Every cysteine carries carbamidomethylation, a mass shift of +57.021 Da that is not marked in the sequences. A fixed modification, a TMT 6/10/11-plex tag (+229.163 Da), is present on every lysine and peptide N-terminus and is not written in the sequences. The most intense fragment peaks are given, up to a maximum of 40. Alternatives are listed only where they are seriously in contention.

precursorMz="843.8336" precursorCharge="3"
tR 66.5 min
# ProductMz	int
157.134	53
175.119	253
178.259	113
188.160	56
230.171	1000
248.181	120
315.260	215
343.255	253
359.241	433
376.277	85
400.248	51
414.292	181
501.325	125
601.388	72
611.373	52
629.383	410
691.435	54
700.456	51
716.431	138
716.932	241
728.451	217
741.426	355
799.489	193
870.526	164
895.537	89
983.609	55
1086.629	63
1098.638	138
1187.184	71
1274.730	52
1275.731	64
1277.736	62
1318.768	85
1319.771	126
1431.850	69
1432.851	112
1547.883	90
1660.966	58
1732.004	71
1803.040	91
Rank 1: IASQVAALDLGYKPGIDAIR (prob. 99%)
Modifications: only the fixed ones | Chemical formula: C109[13C]8H195N27[15N]2O32 | Monoisotopic mass: 2528.4732 Da | Explained intensity: 77% | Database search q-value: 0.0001 | Protein: NADH-ubiquinone oxidoreductase 75 kDa subunit, mitochondrial (Ndufs1, G3HDL7) | Position in protein: 519-538 | Observed mass: 2528.479 Da | Order not shown by the fragments: G11-K13, P14-D17, A18-I19
Ions assigned:
- y1, 175.119
- intact tag, 230.171
- a1, 315.260
- b1, 343.255
- y3, 359.241
- b2, 414.292
- b3, 501.325
- a4, 601.388
- b4-H2O, 611.373
- b4, 629.383
- int. LGYK, 691.435
- a5, 700.456
- y11^2, 716.431
- b5, 728.451
- y7, 741.426
- b6, 799.489
- b7, 870.526
- b8, 983.609
- b9, 1098.638
- y10, 1318.768
- y10 isotope, 1319.771
- y11, 1431.850
- y11 isotope, 1432.851

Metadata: Species of origin: Cricetulus griseus. The study compares the proteomes of antibody-producing Chinese hamster lung (CHL-YN) cells, antibody-producing CHO-K1 cells and Chinese hamster lung tissue. The aim is to find which features of the fast-growing CHL-YN host come from the tissue and which are unique to the cell line. Biological triplicates of each group were TMT10plex-labelled, pooled and fractionated into 24 fractions, so each run holds all groups. The sample: tmt channels: CHO-K1-IgG cells, CHL-YN-IgG cells, lung tissue (triplicates); fraction: 24. The proteins underwent trypsin digestion. Fragmentation: HCD; instrument: Orbitrap Fusion Lumos.